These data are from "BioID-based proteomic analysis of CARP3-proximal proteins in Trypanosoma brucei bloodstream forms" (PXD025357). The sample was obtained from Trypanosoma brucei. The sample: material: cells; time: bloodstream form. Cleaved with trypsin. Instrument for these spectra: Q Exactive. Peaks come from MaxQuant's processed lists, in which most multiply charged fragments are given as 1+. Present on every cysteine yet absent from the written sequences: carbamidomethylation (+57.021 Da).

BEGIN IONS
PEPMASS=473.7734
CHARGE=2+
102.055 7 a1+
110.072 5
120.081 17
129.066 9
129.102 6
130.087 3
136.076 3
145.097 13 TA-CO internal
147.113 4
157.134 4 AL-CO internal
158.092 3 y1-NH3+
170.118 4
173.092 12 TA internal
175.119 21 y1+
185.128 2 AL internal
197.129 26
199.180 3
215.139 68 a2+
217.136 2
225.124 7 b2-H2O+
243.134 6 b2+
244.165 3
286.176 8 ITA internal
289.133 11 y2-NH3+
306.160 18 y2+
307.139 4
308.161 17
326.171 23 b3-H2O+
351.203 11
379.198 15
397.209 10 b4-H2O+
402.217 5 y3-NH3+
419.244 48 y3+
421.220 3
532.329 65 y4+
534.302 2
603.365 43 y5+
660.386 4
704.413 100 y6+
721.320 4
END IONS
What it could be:
1. EITALIMR, 99%
Formula: C41H75N11O12S
Calculated mass: 945.5317 Da
Precursor error: +0.5 ppm
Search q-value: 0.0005
Source protein: U-box domain-containing protein (Tb03.25B21.20, Q57XK6)
Residues: 596-603
Stretches of unproven order: E1-I2